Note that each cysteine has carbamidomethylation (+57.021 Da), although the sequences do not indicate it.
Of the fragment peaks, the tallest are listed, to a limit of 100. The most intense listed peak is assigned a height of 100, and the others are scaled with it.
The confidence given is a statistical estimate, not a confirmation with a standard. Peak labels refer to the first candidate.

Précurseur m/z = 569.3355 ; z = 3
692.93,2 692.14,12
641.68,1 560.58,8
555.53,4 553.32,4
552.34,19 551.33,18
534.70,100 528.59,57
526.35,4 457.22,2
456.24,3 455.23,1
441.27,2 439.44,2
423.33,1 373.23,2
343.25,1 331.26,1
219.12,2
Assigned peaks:
- y11+++, 456.24
- b9++, 528.59
Call: IILCKLSDLNLLYK (prob. 60%)

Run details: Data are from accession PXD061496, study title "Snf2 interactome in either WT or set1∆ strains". Sample origin: Saccharomyces cerevisiae. Sample conditions: material: Snf2-GFP affinity purification; extract: GFP nanobody pull-down, in-gel trypsin digest. Digestion of the proteins employed trypsin. The mass spectrometer used for acquisition was Orbitrap Fusion. Low-resolution MS/MS; allow 0.5 m/z on fragment masses.